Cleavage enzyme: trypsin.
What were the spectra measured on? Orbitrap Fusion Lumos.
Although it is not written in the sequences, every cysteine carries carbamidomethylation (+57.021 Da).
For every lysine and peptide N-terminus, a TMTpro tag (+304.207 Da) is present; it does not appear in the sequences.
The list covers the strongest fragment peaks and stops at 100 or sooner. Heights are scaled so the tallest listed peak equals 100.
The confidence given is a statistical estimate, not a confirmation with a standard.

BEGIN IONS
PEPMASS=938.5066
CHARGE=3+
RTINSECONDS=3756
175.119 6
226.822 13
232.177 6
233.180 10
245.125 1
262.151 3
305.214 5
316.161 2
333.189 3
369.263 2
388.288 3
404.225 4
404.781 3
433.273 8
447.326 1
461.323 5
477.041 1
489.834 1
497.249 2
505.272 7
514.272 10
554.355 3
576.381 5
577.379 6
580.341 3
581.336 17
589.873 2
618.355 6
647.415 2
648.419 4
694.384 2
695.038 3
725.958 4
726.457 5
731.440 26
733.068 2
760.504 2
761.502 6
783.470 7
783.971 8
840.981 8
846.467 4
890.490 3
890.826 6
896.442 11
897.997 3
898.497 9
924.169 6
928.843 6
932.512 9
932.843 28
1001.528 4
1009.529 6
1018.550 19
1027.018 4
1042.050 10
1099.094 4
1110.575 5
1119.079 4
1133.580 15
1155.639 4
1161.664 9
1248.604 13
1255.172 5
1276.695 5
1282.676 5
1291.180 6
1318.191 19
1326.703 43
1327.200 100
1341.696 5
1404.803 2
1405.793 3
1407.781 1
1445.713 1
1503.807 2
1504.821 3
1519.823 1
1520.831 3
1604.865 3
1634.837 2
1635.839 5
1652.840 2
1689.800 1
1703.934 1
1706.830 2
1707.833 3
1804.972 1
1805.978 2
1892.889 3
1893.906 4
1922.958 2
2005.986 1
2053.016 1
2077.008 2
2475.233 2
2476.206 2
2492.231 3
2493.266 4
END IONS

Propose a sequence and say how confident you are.
QFNSDITVTNLDGTGKPANGR
ID confidence: 99%

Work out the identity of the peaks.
[(175.119, "y1"), (305.214, "tag ion"), (433.273, "b1"), (497.249, "y5-NH3"), (514.272, "y5"), (580.341, "b2"), (581.336, "y9^2"), (694.384, "b3"), (896.442, "b5"), (1009.529, "b6"), (1110.575, "b7"), (1161.664, "y9"), (1276.695, "y10"), (1282.676, "b19-H2O^2"), (1503.807, "y12"), (1504.821, "y12 iso1"), (1604.865, "y13"), (1634.837, "b12-H2O"), (1652.840, "b12"), (1703.934, "y14"), (1804.972, "y15"), (1805.978, "y15 iso1")]

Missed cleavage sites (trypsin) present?
No missed sites.